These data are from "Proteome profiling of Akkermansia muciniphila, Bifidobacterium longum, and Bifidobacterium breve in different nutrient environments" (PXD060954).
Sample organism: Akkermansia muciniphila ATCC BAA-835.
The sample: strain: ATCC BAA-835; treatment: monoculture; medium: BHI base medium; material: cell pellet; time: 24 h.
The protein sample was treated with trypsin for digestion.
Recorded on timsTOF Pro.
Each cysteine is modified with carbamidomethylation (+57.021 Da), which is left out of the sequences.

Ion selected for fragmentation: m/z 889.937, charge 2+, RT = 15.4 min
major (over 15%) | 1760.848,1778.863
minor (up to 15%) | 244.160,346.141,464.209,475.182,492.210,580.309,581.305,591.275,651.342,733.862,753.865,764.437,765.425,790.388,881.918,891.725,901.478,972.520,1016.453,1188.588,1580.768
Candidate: QAYEVSEAHLALYER, 99%
Molecular formula: C79H119N21O26
Bond coverage: 8 of 14
Source protein: Peptidase M60 domain-containing protein (Amuc_0908, B2UQK5)
Taxon: Akkermansia muciniphila
Neutral mass: 1777.859 Da
Residues whose order the peaks leave open: Q1-A2, Y3-E4, S6-E7, L12-R15
Labelled peaks: y4 580.31; y5 651.34; y6 764.44; y7 901.48; y8 972.52; y10 1188.59; y13^2 790.39; b4 492.21; b5 591.28; b3-17 346.14; b4-17 475.18; a4 464.21; precursor 1778.86